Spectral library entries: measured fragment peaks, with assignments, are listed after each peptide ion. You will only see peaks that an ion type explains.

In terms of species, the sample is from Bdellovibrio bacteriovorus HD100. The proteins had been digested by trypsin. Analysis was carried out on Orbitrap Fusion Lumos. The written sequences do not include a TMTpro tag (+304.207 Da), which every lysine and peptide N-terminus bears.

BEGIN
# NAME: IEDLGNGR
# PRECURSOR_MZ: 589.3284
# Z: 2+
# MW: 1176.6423
|peak_mz|RA|Annotation|
|:---|:---|:---|
|516.288|100|y5|
|662.367|52|b3|
|631.313|13|y6|
|418.297|12|b1|
|760.360|10|y7|
|832.472|8|b5|
|547.340|8|b2|
|329.155|7|y3-NH3|
|775.451|6|b4|
|305.214|6|whole tag|
|403.204|5|y4|
|580.322|5|p-H2O 2+|
|499.264|4|y5-NH3|
|232.140|4|y2|
END
Chance of being right: 0.99

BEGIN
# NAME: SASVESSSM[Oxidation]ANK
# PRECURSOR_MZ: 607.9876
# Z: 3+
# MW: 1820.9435
|peak_mz|RA|Annotation|
|:---|:---|:---|
|649.381|100|b4|
|565.362|87|y2|
|778.429|87|b5|
|550.315|83|b3|
|636.399|79|y3|
|451.319|76|y1|
|305.215|33|whole tag|
|1021.502|29|b8-H2O|
|865.455|22|b6|
|586.654|20|p-CH4SO 3+|
END
Chance of being right: 0.99

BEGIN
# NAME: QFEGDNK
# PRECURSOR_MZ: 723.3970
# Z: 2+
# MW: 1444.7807
|peak_mz|RA|Annotation|
|:---|:---|:---|
|565.364|100|y2|
|881.432|88|b5|
|433.274|78|b1|
|1013.521|58|y6|
|737.411|58|y4|
|709.382|51|b3|
|451.320|40|y1|
|305.214|38|whole tag|
|866.454|37|y5|
|405.278|32|a1|
|580.343|29|b2|
|714.878|23|p-NH3 2+|
|995.480|20|b6|
END
Chance of being right: 0.98

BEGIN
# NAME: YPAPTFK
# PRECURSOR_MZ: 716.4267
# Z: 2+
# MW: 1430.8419
|peak_mz|RA|Annotation|
|:---|:---|:---|
|468.277|100|b1|
|796.488|80|y4|
|964.576|77|y6|
|305.214|51|whole tag|
|440.282|48|a1|
|451.319|47|y1|
|598.388|26|y2|
|636.365|25|b3|
|867.521|12|y5|
END
Chance of being right: 0.98